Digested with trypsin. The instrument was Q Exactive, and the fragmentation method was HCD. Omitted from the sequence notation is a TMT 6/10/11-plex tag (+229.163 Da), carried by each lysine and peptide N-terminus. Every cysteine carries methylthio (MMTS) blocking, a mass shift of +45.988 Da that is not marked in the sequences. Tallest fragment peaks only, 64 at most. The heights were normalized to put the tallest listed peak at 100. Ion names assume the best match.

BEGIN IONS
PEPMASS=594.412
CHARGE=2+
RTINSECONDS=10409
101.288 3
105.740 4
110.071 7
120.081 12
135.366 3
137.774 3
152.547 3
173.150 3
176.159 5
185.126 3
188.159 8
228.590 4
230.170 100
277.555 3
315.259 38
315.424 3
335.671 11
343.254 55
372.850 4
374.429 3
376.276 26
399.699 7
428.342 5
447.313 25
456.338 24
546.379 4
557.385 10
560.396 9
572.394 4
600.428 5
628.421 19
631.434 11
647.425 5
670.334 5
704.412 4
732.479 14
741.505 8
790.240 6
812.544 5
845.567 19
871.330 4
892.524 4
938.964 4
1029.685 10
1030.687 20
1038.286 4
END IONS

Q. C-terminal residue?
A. Lysine (K)

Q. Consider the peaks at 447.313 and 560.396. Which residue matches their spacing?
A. Difference 113.083, in line with leucine or isoleucine (L/I) (residue mass 113.084).

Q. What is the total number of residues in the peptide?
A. 7 amino acid residues.

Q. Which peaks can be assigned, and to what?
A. AI internal = 185.126, cleaved tag = 230.170, a1 = 315.259, b1 = 343.254, y1 = 376.276, a2 = 428.342, y2 = 447.313, b2 = 456.338, b3 = 557.385, y3 = 560.396, a4 = 600.428, b4 = 628.421, y4 = 631.434, y5 = 732.479, b5 = 741.505, b6 = 812.544, y6 = 845.567

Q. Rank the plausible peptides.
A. IITAIAK
Confidence: confident